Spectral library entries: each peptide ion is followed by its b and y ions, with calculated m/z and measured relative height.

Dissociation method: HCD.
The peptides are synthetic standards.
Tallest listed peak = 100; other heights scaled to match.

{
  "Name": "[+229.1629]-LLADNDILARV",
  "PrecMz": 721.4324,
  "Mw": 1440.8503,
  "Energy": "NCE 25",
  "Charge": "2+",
  "mass": [274.187, 343.254, 345.224, 456.338, 458.309, 527.375, 571.393, 642.402, 662.893, 800.462, 871.472, 915.489, 984.556, 986.527, 1097.640, 1099.611],
  "h": [4, 59, 6, 28, 7, 11, 100, 89, 56, 72, 79, 7, 12, 14, 10, 23],
  "label": ["y2", "b1", "y3", "b2", "y4", "b3", "y5", "b4", "b10++", "y7", "b6", "y8", "b7", "y9", "b8", "y10"]
}

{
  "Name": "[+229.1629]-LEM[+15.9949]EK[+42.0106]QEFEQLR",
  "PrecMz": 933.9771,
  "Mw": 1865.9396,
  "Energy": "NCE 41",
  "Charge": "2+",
  "mass": [175.119, 288.203, 343.254, 416.262, 472.297, 545.304, 619.332, 692.373, 748.375, 821.415, 918.480, 949.474, 1046.539, 1119.579, 1248.622],
  "h": [100, 19, 100, 50, 80, 12, 5, 35, 5, 11, 5, 8, 3, 21, 12],
  "label": ["y1", "y2", "b1", "y3", "b2", "y4", "b3", "y5", "b4", "y6", "b5", "y7", "b6", "y8", "y9"]
}

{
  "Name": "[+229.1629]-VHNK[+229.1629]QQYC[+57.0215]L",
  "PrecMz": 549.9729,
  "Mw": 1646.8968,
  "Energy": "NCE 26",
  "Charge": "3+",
  "mass": [132.102, 233.652, 290.674, 292.133, 329.239, 455.196, 466.298, 469.303, 533.332, 580.340, 583.254, 591.811, 597.361, 660.340, 678.893, 711.313, 758.908],
  "h": [5, 1, 6, 52, 5, 18, 10, 35, 48, 1, 4, 1, 100, 4, 85, 2, 11],
  "label": ["y1", "b2++", "b3++", "y2", "b1", "y3", "b2", "b4++", "b5++", "b3", "y4", "y7++", "b6++", "y8++", "b7++", "y5", "b8++"]
}

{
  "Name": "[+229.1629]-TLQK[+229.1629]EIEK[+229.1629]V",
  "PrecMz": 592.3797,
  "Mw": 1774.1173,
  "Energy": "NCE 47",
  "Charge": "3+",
  "mass": [118.086, 331.218, 444.302, 465.313, 475.344, 529.834, 572.361, 602.389, 604.387, 650.897, 666.419, 717.471, 722.961, 846.513, 1058.661],
  "h": [2, 100, 55, 13, 54, 49, 54, 6, 37, 15, 4, 27, 5, 23, 8],
  "label": ["y1", "b1", "b2", "b4++", "y2", "b5++", "b3", "y6++", "y3", "b7++", "y7++", "y4", "y8++", "y5", "b5"]
}

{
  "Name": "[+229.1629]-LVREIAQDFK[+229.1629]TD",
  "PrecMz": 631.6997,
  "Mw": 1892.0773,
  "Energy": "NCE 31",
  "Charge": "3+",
  "mass": [235.092, 299.716, 343.254, 364.237, 420.779, 442.323, 456.297, 491.756, 520.327, 577.840, 592.350, 651.374, 739.419, 775.922, 830.003, 854.446, 911.588, 982.504, 1053.541, 1154.673],
  "h": [3, 5, 7, 8, 3, 4, 5, 2, 16, 100, 12, 7, 45, 3, 2, 9, 2, 6, 5, 3],
  "label": ["y2", "b3++", "b1", "b4++", "b5++", "b2", "b6++", "y6++", "b7++", "b8++", "y3", "b9++", "y4", "y11++", "b10++", "y5", "b6", "y6", "y7", "b8"]
}

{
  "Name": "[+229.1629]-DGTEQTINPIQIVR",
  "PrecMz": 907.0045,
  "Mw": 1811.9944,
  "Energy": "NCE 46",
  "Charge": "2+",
  "mass": [175.119, 274.187, 345.197, 387.271, 402.219, 503.266, 515.330, 628.414, 632.309, 725.467, 760.367, 839.510, 861.415, 952.594, 974.499, 1053.641, 1088.542, 1181.700, 1310.743, 1468.812],
  "h": [100, 18, 76, 13, 33, 44, 10, 3, 71, 19, 61, 6, 44, 4, 9, 3, 19, 3, 1, 4],
  "label": ["y1", "y2", "b1", "y3", "b2", "b3", "y4", "y5", "b4", "y6", "b5", "y7", "b6", "y8", "b7", "y9", "b8", "y10", "y11", "y13"]
}

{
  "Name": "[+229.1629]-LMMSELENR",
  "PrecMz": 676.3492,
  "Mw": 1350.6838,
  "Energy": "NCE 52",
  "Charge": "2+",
  "mass": [175.119, 266.148, 289.162, 343.254, 418.204, 474.295, 531.289, 605.335, 660.331, 692.367, 747.363, 821.410],
  "h": [79, 2, 41, 100, 4, 85, 9, 41, 1, 27, 2, 13],
  "label": ["y1", "y4++", "y2", "b1", "y3", "b2", "y4", "b3", "y5", "b4", "y6", "b5"]
}

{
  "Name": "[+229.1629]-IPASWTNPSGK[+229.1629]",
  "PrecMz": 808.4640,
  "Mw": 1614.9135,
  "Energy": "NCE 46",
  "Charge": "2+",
  "mass": [343.254, 376.276, 433.297, 440.307, 511.344, 520.329, 598.376, 617.382, 731.425, 784.456, 832.473, 885.503, 999.546, 1018.552, 1105.584, 1273.674],
  "h": [85, 23, 36, 8, 12, 23, 12, 100, 16, 4, 9, 2, 2, 2, 1, 2],
  "label": ["b1", "y1", "y2", "b2", "b3", "y3", "b4", "y4", "y5", "b5", "y6", "b6", "b7", "y7", "y8", "y10"]
}

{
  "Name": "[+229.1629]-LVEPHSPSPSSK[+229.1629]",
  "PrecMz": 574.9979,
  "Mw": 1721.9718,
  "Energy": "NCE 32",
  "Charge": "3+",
  "mass": [324.200, 343.254, 367.716, 376.276, 403.242, 416.242, 442.323, 446.758, 459.758, 463.308, 495.285, 528.288, 538.801, 550.340, 571.365, 576.814, 647.393, 668.418, 674.359, 734.425, 805.477, 831.477, 892.509, 918.509, 1076.594],
  "h": [54, 6, 12, 8, 71, 27, 11, 78, 16, 12, 10, 3, 20, 16, 90, 22, 83, 27, 1, 25, 26, 100, 24, 25, 1],
  "label": ["y4++", "b1", "y5++", "y1", "b5++", "y6++", "b2", "b6++", "y7++", "y2", "b7++", "y8++", "b8++", "y3", "b3", "y9++", "y4", "b4", "b11++", "y5", "b5", "y6", "b6", "y7", "b8"]
}

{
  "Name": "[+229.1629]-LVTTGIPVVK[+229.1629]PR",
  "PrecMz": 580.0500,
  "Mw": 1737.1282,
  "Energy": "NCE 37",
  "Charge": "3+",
  "mass": [175.119, 272.172, 315.218, 343.254, 364.753, 442.323, 462.813, 519.355, 543.370, 547.866, 598.390, 629.430, 644.418, 648.914, 698.448, 701.440, 728.498, 733.989, 782.516, 814.524, 827.566, 924.619, 1010.645, 1037.703, 1094.725, 1195.772, 1296.820],
  "h": [5, 12, 2, 19, 4, 16, 100, 3, 9, 3, 4, 7, 8, 9, 13, 86, 13, 9, 4, 34, 9, 88, 2, 2, 6, 5, 6],
  "label": ["y1", "y2", "y3++", "b1", "y4++", "b2", "y6++", "y7++", "b3", "y8++", "y9++", "y3", "b4", "y10++", "y11++", "b5", "y4", "b10++", "b11++", "b6", "y5", "y6", "b8", "y7", "y8", "y9", "y10"]
}